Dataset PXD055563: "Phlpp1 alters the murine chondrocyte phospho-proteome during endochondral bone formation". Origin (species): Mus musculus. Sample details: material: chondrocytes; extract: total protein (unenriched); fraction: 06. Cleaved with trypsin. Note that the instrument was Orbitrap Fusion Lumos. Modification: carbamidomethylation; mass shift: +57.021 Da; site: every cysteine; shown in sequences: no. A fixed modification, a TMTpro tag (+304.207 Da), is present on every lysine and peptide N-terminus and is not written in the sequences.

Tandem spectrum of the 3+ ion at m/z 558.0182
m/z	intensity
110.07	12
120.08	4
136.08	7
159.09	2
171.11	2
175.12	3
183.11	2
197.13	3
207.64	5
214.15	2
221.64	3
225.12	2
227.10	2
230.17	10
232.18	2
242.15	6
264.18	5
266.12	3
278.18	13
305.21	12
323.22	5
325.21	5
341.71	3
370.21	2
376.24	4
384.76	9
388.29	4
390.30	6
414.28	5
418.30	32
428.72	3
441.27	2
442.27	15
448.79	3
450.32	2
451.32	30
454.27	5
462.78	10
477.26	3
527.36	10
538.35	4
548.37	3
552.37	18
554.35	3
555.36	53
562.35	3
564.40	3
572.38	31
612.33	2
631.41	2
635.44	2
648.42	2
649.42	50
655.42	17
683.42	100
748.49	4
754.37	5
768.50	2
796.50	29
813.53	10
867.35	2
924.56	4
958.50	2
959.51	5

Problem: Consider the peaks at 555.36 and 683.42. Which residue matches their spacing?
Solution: The gap is 128.06, which matches glutamine (Q), residue mass 128.06.

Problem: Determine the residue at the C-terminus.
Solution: K, lysine.

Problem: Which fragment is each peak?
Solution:
mz,ion
451.32,y(1)+
552.37,y(2)+
649.42,y(3)+
325.21,y(3)++
748.49,y(4)+
418.30,b(1)+
555.36,b(2)+
278.18,b(2)++
683.42,b(3)+
796.50,b(4)+
924.56,b(5)+
462.78,b(5)++
631.41,y(3)-H2O+
454.27,b(5)-NH3++
390.30,a(1)+
527.36,a(2)+
655.42,a(3)+
768.50,a(4)+
197.13,internal VP
214.15,internal QL-CO
242.15,internal QL
266.12,internal HQ
370.21,internal QLQ
110.07,H immonium
305.21,whole tag

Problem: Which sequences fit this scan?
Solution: {"LHQLQVPTK": 0.99}

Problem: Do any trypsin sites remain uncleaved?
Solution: No site was missed.